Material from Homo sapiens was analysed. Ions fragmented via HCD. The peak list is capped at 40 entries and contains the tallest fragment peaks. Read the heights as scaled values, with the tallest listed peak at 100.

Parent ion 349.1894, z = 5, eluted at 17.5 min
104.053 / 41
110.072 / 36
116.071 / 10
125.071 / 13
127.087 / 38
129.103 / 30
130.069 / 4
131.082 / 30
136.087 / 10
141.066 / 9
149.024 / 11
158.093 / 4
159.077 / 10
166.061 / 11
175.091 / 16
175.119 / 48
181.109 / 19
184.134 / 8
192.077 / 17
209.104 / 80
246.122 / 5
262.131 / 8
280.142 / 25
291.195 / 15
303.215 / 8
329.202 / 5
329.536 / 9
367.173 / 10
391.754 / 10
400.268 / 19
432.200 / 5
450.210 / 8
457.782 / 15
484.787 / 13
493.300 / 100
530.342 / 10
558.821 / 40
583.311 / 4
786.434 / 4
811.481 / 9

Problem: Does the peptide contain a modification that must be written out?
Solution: Negative.

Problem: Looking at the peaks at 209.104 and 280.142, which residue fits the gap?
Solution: With a residue mass of 71.037, alanine (A) matches the gap of 71.038.

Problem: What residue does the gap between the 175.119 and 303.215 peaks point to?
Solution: Observed 128.096, residue mass 128.095, matched to lysine (K).

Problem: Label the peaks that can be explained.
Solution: 175.119 (y1 +R) | 303.215 (y2 +K) | 530.342 (y4 +NI) | 400.268 (y6^2 +RI) | 457.782 (y7^2 +D) | 493.300 (y8^2 +A) | 329.202 (y8^3) | 558.821 (y9^2 +M) | 209.104 (b2 +AH) | 280.142 (b3 +A) | 367.173 (b4 +S) | 158.093 (y1-17) | 391.754 (y6-17^2) | 484.787 (y8-17^2) | 262.131 (b3-18) | 450.210 (b5-18) | 181.109 (a2) | 131.082 (int. AS-28) | 141.066 (int. AS-18) | 159.077 (int. AS) | 104.053 (imm(M)) | 110.072 (imm(H))

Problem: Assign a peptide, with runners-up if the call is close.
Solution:
* AHASTSAMADRINIKR (prob. 99%)

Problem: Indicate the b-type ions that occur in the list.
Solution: b2, b3 and b4.

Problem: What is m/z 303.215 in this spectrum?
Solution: The identity of the m/z 303.215 peak is y2: the last 2 residues (KR), charge 1+.

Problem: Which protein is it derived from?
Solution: Cathepsin Z (CTSZ, Q9UBR2), residues 94 to 109.